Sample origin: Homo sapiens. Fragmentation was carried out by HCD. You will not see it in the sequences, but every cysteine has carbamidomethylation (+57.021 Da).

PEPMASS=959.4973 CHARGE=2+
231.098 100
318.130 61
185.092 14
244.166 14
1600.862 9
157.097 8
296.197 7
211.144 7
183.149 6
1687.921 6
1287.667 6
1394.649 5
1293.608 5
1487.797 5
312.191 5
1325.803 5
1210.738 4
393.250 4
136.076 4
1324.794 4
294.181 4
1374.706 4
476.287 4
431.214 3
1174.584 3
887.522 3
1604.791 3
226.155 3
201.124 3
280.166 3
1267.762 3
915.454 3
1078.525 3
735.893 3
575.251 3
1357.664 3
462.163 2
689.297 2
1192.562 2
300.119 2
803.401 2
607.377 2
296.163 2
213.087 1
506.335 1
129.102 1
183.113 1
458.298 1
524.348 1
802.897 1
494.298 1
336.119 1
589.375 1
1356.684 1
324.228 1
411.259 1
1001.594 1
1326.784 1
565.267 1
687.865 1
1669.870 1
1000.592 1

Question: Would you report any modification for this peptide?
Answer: Negative.

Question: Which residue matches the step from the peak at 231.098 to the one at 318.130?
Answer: The interval measures 87.032 and matches serine (S), residue mass 87.032.

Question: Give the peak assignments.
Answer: 136.076 -> immonium Y; 157.097 -> int SP-CO; 183.113 -> b2-H2O; 183.149 -> int LP-CO; 185.092 -> int SP; 201.124 -> b2; 211.144 -> int LP; 213.087 -> y2-H2O; 231.098 -> y2; 294.181 -> int PLT-H2O; 296.197 -> b3-H2O; 300.119 -> y3-H2O; 312.191 -> int PLT; 318.130 -> y3; 324.228 -> int LPL; 393.250 -> b4-H2O; 411.259 -> b4; 431.214 -> y4; 506.335 -> b5-H2O; 524.348 -> b5; 607.377 -> b6-H2O; 735.893 -> b13-NH3²⁺; 802.897 -> y14²⁺; 915.454 -> y8; 1078.525 -> y9; 1192.562 -> y10; 1293.608 -> y11; 1394.649 -> y12; 1487.797 -> b13; 1600.862 -> b14; 1604.791 -> y14; 1669.870 -> b15-H2O; 1687.921 -> b15

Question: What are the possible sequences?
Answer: LSLPLTTNYRDNVISPD (confidence 0.99)

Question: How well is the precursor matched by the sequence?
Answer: Calculation gives m/z 959.4995, hence an error of -2.2 ppm.

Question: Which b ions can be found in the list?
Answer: b2, b4, b5, b13, b14 and b15.

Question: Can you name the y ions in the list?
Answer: y2, y3, y4, y8, y9, y10, y11, y12 and y14.

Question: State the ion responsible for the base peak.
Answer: That's y2 at m/z 231.098, in other words the last 2 residues (PD), charge 1+.